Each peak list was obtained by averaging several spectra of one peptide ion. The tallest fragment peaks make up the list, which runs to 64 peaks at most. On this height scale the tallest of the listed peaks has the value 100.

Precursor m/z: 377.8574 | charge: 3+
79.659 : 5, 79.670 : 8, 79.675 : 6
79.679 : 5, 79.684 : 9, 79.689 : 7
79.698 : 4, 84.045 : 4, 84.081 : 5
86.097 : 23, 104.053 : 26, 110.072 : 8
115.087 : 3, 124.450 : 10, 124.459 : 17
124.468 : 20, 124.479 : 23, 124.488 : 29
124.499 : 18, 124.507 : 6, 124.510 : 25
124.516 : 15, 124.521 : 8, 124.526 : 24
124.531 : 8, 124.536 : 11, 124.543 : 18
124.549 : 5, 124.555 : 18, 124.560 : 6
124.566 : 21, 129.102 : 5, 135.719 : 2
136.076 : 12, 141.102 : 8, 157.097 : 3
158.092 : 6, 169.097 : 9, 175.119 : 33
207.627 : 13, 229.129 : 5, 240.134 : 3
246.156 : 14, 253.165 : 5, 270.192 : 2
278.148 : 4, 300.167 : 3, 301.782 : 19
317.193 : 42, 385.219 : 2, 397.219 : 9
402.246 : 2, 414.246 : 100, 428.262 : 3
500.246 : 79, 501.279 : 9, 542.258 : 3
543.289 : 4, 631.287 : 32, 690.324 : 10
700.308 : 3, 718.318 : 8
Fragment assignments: imm L/I = 86.097, imm M = 104.053, int(PA-CO) = 141.102, y1-NH3 = 158.092, int(PA) = 169.097, y1 = 175.119, y4++ = 207.627, y2-NH3 = 229.129, int(PAA) = 240.134, y2 = 246.156, b2-NH3 = 253.165, b2 = 270.192, y3-NH3 = 300.167, y3 = 317.193, b3 = 385.219, y4-NH3 = 397.219, y4 = 414.246, b4 = 500.246, y5 = 501.279, b5 = 631.287, a6 = 690.324, b6-H2O = 700.308, b6 = 718.318
Sequences that fit:
  IRDDMSPAAR | 0.99
Mods: none | Bond coverage: 8 of 9 | Organism: Escherichia coli

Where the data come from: Derived from Escherichia coli. Fragmentation type: HCD.